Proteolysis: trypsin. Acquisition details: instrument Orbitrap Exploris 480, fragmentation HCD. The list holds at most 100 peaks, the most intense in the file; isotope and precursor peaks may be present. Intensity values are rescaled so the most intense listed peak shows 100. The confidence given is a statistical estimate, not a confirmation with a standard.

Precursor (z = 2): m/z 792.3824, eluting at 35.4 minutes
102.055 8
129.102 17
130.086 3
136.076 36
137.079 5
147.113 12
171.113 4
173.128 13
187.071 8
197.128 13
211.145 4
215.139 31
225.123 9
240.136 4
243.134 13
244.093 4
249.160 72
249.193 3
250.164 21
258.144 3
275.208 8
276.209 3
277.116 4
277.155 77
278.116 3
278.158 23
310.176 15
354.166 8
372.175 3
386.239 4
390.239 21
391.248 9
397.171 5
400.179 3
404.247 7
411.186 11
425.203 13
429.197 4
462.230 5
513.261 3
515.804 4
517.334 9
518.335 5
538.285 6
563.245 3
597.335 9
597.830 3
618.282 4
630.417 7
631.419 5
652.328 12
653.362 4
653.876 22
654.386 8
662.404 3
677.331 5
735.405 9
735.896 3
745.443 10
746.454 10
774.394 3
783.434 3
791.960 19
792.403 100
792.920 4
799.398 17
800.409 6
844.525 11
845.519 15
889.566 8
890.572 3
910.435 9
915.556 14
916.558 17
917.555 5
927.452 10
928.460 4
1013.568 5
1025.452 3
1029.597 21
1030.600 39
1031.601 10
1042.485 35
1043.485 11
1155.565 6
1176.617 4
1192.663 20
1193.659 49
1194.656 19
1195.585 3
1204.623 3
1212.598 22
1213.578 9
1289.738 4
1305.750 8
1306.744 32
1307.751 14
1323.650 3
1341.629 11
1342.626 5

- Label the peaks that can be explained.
  102.055: a_1, 129.102: y_1-H2O, 130.086: y_1-NH3, 136.076: immonium Y, 137.079: immonium Y M+1, 147.113: y_1, 215.139: a_2, 225.123: b_2-H2O, 243.134: b_2, 310.176: y_2, 354.166: b_3-H2O, 372.175: b_3, 411.186: b_4-H2O, 425.203: y_3, 429.197: b_4, 538.285: y_4, 652.328: y_5, 799.398: y_6, 910.435: y_7-NH3, 927.452: y_7, 928.460: y_7 M+1, 1025.452: y_8-NH3, 1042.485: y_8, 1043.485: y_8 M+1, 1155.565: y_9, 1212.598: y_10, 1341.629: y_11, 1342.626: y_11 M+1

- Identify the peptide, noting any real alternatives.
  ELEGLDQFNIDYK
Chance of being right: 99%
Next best: none close
Probably co-isolated: LYLYNAVDIIEKK [z=2] - 275.208: y_2, 277.155: b_2, 390.239: b_3, 404.247: y_3, 517.334: y_4, 630.417: y_5, 745.443: y_6, 1029.597: y_9, 1192.663: y_10